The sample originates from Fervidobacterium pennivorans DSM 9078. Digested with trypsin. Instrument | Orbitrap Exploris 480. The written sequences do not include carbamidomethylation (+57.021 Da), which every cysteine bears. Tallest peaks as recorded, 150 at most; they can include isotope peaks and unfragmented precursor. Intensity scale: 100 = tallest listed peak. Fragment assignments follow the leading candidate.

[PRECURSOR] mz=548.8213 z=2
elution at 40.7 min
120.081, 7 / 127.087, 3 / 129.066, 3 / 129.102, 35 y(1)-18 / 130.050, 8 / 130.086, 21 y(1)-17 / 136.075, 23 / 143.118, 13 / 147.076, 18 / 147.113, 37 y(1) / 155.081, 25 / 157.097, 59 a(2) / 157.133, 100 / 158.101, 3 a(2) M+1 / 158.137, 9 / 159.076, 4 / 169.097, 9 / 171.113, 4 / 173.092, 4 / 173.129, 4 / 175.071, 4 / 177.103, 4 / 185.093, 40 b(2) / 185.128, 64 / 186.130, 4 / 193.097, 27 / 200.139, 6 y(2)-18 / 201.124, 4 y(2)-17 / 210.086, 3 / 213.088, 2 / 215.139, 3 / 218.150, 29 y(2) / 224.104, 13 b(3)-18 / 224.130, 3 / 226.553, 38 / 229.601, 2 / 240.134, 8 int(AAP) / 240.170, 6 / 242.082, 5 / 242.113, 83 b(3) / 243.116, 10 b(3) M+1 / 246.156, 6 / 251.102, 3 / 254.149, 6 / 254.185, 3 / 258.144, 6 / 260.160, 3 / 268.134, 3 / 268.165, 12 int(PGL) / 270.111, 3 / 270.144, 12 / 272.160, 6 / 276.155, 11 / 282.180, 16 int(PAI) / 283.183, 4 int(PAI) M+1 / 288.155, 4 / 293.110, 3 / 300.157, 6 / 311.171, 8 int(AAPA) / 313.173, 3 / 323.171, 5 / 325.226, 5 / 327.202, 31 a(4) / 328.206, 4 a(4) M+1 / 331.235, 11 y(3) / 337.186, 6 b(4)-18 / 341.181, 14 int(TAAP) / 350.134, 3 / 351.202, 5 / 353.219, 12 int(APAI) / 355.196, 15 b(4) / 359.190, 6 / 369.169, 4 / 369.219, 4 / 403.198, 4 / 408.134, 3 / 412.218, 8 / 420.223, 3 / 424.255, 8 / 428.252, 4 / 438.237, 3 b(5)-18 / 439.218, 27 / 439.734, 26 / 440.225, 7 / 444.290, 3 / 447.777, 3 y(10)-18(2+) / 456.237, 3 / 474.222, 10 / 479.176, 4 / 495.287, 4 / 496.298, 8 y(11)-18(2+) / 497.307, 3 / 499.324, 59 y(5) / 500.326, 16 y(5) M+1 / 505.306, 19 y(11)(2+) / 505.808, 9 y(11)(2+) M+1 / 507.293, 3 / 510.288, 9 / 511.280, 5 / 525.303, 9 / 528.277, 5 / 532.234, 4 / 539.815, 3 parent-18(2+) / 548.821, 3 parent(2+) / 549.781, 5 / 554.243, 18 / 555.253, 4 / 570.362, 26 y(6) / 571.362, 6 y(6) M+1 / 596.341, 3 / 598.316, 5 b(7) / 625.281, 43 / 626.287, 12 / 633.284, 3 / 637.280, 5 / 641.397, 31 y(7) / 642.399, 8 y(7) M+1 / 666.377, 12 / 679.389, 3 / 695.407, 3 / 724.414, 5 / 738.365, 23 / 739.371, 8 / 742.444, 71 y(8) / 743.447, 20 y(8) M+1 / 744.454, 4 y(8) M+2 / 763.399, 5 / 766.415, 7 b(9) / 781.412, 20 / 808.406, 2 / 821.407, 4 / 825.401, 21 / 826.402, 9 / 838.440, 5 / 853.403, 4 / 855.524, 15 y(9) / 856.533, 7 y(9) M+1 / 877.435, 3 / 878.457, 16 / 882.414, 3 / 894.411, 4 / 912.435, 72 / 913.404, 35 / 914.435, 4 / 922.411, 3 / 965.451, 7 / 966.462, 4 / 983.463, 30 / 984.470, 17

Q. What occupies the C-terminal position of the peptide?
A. It is lysine (K).

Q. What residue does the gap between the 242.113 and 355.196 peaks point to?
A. Gap: 113.083 | Match: leucine or isoleucine (L/I) | Residue mass: 113.084

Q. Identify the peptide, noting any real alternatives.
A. SPGLTAAPAIAK
How sure: confident, 99%
Not ruled out: none found
Probably mixed in: LASSLADYEK [z=2] - b(2) 185.128, b(3) 272.160, y(2) 276.155, b(4) 359.190, y(3) 439.218, y(4) 554.243, y(5) 625.281, y(6) 738.365, b(8) 821.407, y(7) 825.401, y(8) 912.435, y(9) 983.463